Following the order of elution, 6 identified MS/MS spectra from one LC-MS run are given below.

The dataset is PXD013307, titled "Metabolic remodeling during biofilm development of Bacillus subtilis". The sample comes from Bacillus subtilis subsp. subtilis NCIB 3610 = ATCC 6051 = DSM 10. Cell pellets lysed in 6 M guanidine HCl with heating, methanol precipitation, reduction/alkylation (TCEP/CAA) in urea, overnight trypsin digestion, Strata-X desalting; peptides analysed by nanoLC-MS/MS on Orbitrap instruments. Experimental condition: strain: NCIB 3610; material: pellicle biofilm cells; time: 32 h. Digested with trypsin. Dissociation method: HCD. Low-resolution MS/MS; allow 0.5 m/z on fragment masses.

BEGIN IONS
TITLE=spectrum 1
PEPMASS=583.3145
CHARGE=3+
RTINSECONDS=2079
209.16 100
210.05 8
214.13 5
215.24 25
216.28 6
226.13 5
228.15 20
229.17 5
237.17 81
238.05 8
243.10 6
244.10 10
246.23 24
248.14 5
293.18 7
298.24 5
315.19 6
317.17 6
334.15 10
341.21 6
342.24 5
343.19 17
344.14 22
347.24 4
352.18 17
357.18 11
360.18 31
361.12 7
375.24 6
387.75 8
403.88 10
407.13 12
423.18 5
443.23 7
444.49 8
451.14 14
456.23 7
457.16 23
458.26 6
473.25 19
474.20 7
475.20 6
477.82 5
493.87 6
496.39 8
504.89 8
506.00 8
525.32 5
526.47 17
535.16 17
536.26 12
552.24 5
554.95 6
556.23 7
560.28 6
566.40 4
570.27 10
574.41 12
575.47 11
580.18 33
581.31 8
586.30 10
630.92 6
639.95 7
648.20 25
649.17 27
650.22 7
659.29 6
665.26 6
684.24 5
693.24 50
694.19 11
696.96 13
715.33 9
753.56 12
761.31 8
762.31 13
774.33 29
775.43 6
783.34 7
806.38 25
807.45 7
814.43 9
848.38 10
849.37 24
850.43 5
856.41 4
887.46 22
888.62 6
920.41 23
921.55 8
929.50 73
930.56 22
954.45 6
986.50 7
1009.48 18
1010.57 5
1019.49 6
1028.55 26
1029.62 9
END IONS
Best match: EILNEYVIGQDQAKK
Reliability: 0.90
Mods: none; Theoretical neutral mass: 1746.9152 Da; Source protein: ATP-dependent Clp protease ATP-binding subunit ClpX (clpX, P50866); Observed mass: 1746.922 Da
Annotation:
- 774.33: y7
- 387.75: y7^2
- 887.46: y8
- 444.49: y8^2
- 986.50: y9
- 493.87: y9^2
- 639.95: y11^2
- 696.96: y12^2
- 753.56: y13^2
- 243.10: b2
- 762.31: b6
- 580.18: b10^2
- 693.24: b12-18^2
- 775.43: y7 M+1
- 888.62: y8 M+1

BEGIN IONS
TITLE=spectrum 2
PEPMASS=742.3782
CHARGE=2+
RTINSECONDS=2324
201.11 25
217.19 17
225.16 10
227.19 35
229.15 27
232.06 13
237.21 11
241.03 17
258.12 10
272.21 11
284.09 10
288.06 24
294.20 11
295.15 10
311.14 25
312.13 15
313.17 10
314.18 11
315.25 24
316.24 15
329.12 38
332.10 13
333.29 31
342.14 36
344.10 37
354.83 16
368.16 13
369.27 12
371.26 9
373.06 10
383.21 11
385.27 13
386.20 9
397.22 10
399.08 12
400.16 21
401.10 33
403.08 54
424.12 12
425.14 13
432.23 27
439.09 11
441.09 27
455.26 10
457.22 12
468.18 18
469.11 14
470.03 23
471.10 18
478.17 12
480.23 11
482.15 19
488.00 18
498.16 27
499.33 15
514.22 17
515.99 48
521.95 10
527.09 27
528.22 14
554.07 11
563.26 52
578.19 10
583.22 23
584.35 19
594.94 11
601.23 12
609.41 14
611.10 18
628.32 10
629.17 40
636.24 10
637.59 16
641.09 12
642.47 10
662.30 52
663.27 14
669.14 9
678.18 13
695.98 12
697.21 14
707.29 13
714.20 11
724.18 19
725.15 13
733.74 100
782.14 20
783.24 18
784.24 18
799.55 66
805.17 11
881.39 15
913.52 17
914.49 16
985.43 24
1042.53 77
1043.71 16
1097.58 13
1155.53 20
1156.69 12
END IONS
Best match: QAELGWHVMVTGR
Reliability: 0.99
Mods: none; Theoretical neutral mass: 1482.7402 Da; Source protein: Probable 2,4-dienoyl-CoA reductase [(2E)-enoyl-CoA-producing] (fadH, O34717); Observed mass: 1482.742 Da
Annotation:
- 232.06: y2
- 333.29: y3
- 432.23: y4
- 563.26: y5
- 662.30: y6
- 799.55: y7
- 985.43: y8
- 1042.53: y9
- 1155.53: y10
- 329.12: b3
- 311.14: b3-18
- 424.12: b4-18
- 425.14: b4-17
- 482.15: b5-17
- 733.74: parent-18^2
- 663.27: y6 M+1
- 1043.71: y9 M+1
- 1156.69: y10 M+1

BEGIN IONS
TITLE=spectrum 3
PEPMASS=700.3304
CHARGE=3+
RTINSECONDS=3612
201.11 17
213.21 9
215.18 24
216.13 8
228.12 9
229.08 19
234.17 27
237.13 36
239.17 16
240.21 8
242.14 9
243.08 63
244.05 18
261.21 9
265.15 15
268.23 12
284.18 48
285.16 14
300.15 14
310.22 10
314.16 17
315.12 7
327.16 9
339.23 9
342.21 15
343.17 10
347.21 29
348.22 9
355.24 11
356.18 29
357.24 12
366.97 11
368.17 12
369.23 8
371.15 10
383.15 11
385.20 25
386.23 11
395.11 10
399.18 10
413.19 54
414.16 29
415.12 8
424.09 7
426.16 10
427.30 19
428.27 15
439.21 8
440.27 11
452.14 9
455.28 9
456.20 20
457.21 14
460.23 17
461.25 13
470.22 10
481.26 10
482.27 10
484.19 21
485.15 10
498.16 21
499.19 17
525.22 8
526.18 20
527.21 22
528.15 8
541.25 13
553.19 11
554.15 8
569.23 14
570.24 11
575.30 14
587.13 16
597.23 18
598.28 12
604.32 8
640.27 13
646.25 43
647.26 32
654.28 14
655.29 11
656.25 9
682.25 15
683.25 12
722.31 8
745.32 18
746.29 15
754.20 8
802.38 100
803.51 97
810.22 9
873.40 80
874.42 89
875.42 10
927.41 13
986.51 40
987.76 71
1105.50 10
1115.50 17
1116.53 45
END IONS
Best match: TYYPMPGLASNNWFFYK
Reliability: 0.90
Mods: none; Theoretical neutral mass: 2097.9659 Da; Source protein: Ribonucleoside-diphosphate reductase subunit alpha (nrdE, P50620); Observed mass: 2097.969 Da
Annotation:
- 310.22: y2
- 604.32: y4
- 1105.50: y8
- 553.19: y8^2
- 722.31: y12^2
- 265.15: b2
- 525.22: b4
- 810.22: b7
- 541.25: b10^2
- 439.21: y3-18
- 646.25: b12-18^2
- 237.13: a2

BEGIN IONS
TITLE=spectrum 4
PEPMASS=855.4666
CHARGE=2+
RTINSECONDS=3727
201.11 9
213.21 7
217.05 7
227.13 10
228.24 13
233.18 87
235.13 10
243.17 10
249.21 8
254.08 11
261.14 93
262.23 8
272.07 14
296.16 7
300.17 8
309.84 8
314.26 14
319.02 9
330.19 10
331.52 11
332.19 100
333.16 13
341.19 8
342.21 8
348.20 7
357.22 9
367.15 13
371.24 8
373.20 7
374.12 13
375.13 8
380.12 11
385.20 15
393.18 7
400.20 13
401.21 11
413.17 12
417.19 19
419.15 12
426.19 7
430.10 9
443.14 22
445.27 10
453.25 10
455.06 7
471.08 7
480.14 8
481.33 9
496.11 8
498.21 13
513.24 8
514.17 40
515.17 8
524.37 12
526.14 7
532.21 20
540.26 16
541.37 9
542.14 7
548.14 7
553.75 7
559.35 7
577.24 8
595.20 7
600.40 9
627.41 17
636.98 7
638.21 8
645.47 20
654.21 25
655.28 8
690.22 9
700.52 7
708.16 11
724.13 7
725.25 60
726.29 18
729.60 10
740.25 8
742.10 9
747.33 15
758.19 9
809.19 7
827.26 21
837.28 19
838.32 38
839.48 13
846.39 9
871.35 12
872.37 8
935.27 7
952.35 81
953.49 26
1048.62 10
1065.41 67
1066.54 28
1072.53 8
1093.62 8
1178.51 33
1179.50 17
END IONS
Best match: FIAISLLNIANSYDR
Reliability: 0.99
Mods: none; Theoretical neutral mass: 1708.9148 Da; Source protein: Response regulator aspartate phosphatase H (rapH, Q59HN8); Observed mass: 1708.919 Da
Annotation:
- 453.25: y3
- 540.26: y4
- 654.21: y5
- 725.25: y6
- 838.32: y7
- 952.35: y8
- 1065.41: y9
- 1178.51: y10
- 261.14: b2
- 332.19: b3
- 445.27: b4
- 532.21: b5
- 645.47: b6
- 272.07: y2-18
- 935.27: y8-17
- 243.17: b2-18
- 514.17: b5-18
- 627.41: b6-18
- 233.18: a2
- 417.19: a4
- 846.39: parent-18^2
- 515.17: b5-18 M+1
- 655.28: y5 M+1
- 726.29: y6 M+1
- 839.48: y7 M+1
- 953.49: y8 M+1
- 1066.54: y9 M+1
- 1179.50: y10 M+1

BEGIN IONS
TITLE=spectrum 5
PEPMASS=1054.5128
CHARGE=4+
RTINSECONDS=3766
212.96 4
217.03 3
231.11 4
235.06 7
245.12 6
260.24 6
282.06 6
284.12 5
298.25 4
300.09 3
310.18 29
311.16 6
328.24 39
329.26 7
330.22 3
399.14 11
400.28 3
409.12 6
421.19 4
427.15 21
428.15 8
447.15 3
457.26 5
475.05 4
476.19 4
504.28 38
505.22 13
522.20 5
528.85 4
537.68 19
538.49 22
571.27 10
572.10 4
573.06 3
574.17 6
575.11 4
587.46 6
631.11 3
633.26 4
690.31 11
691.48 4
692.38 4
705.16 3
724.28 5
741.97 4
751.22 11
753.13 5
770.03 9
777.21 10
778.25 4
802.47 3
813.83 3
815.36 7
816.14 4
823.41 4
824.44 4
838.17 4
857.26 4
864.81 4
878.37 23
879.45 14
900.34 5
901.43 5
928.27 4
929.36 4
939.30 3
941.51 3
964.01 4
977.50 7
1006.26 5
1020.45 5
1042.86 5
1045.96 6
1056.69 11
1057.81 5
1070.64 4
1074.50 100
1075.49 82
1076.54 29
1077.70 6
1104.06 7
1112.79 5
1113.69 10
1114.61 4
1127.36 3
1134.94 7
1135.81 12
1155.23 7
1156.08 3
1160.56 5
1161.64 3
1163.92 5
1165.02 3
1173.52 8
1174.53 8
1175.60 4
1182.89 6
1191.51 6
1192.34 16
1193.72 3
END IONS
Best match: SVPHTGSTGDGYEWAEAAGHTITELFPTEVPVTSGEPFIK
Reliability: 0.98
Mods: none; Theoretical neutral mass: 4214.0120 Da; Source protein: Uncharacterized protein YtfP (ytfP, Q795R8); Observed mass: 4214.022 Da
Annotation:
- 504.28: y4
- 633.26: y5
- 690.31: y6
- 777.21: y7
- 878.37: y8
- 977.50: y9
- 1074.50: y10
- 537.68: y10^2
- 1173.52: y11
- 284.12: b3
- 421.19: b4
- 522.20: b5
- 939.30: b10
- 1056.69: b21^2
- 505.22: y4 M+1
- 691.48: y6 M+1
- 778.25: y7 M+1
- 879.45: y8 M+1
- 1075.49: y10 M+1

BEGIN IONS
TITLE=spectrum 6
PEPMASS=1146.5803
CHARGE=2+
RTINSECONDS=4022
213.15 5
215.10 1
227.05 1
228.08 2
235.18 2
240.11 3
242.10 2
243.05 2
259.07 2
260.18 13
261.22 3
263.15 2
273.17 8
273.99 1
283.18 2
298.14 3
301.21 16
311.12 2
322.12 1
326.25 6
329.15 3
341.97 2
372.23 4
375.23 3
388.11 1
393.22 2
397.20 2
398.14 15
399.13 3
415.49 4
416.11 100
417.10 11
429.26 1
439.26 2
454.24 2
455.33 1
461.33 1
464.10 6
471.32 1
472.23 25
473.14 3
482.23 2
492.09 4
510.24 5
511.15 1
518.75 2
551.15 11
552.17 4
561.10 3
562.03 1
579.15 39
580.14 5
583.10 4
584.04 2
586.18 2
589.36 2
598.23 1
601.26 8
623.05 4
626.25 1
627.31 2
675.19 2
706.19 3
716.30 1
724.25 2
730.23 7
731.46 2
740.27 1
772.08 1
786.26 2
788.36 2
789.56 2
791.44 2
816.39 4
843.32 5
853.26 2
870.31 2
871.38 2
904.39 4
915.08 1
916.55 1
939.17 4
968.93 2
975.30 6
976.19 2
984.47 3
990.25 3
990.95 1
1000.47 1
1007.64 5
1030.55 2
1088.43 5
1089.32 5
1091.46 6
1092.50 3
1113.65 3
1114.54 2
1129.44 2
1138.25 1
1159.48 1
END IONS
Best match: DYHYPDLALLTFLEEPDIK
Reliability: 0.99
Mods: none; Theoretical neutral mass: 2291.1362 Da; Source protein: Uncharacterized protein YeaA (yeaA, O34803); Observed mass: 2291.146 Da
Annotation:
- 260.18: y2
- 375.23: y3
- 472.23: y4
- 601.26: y5
- 730.23: y6
- 843.32: y7
- 1091.46: y9
- 416.11: b3
- 579.15: b4
- 904.39: b7
- 975.30: b8
- 1088.43: b9
- 454.24: y4-18
- 398.14: b3-18
- 561.10: b4-18
- 551.15: a4
- 399.13: b3-18 M+1
- 417.10: b3 M+1
- 473.14: y4 M+1
- 580.14: b4 M+1
- 976.19: b8 M+1
- 1092.50: y9 M+1